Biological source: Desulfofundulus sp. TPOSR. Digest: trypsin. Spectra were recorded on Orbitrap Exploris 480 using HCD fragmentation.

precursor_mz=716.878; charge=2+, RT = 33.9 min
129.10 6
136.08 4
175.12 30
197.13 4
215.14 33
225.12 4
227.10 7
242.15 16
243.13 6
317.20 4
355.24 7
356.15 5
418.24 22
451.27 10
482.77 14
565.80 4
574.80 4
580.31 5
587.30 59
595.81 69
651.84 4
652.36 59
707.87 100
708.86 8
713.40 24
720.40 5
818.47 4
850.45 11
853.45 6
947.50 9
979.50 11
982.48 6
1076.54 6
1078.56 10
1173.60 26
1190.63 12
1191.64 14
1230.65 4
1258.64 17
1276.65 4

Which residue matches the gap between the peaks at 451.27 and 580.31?
Gap 129.04: glutamate (E), residue mass 129.04.

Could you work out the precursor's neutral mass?
Taking the proton mass 1.00728 off the m/z and then multiplying by 2 gives 1431.741 Da.

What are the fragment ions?
y1 +R = 175.12, y3 +IY = 451.27, y4 +E = 580.31, y6^2+ +VR = 418.24, y7^2+ +E = 482.77, y9 +PE = 1190.63, y9^2+ = 595.81, y10^2+ +I = 652.36, b2 +EI = 243.13, b7 = 853.45, b8 +E = 982.48, b10 +IY = 1258.64, y7-NH3 = 947.50, y8-NH3 = 1076.54, y9-NH3 = 1173.60, y9-NH3^2+ = 587.30, b2-H2O = 225.12, a2 = 215.14, a10 = 1230.65, parent-H2O^2+ = 707.87, internal PE = 227.10, internal PEE = 356.15, imm(Y) = 136.08

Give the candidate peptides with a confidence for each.
EIPEEVREIYR
ID confidence: near certain, 99%

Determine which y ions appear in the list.
y1, y3, y4, y6, y7, y9 and y10.

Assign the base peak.
The identity of the m/z 707.87 peak is parent-H2O^2+: the whole peptide after loss of water.